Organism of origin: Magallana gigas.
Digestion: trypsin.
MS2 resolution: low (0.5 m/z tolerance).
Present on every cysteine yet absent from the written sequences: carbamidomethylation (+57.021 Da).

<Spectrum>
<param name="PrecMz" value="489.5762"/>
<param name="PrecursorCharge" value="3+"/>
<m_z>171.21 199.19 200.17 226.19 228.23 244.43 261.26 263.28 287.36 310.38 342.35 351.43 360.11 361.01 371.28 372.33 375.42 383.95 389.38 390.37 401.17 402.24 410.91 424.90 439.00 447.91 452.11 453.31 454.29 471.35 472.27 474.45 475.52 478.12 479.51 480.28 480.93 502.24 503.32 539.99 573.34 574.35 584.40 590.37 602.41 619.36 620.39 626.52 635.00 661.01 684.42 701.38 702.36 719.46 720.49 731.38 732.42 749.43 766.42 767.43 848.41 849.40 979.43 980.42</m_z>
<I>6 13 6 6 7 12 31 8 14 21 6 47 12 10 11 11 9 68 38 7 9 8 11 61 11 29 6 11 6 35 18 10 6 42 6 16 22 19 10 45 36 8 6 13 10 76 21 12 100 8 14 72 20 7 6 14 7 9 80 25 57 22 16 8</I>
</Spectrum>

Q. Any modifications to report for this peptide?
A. No, nothing to report.

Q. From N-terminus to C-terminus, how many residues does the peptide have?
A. The peptide has 13 residues.

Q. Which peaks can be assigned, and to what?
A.
* 261.26 = y2 +NK
* 389.38 = y3 +Q
* 619.36 = y5 +MV
* 310.38 = y5^2
* 766.42 = y6 +F
* 383.95 = y6^2
* 447.91 = y7^2 +Q
* 635.00 = y11^2
* 684.42 = y12^2 +V
* 199.19 = b2 +VV
* 502.24 = b5 +GDM
* 573.34 = b6 +A
* 287.36 = b6^2
* 701.38 = b7 +Q
* 351.43 = b7^2
* 848.41 = b8 +F
* 424.90 = b8^2
* 979.43 = b9 +M
* 539.99 = b10^2 +V
* 661.01 = b12^2 +QN
* 749.43 = y6-17
* 342.35 = b7-18^2
* 171.21 = a2
* 228.23 = a3
* 371.28 = b4 or y3-18
* 390.37 = y3 iso1
* 574.35 = b6 iso1
* 620.39 = y5 iso1
* 702.36 = b7 iso1
* 767.43 = y6 iso1
* 849.40 = b8 iso1
* 980.42 = b9 iso1

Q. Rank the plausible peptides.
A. VVGDMAQFMVQNK
Confidence: 99%

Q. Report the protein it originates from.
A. pyruvate carboxylase (CGI_10017251, K1QHI5), residues 1107 to 1119; the same sequence is also encoded elsewhere (other genes: 2).

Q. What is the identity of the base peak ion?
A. Ion y11^2 is the peak at m/z 635.00: the last 11 residues (GDMAQFMVQNK), charge 2+.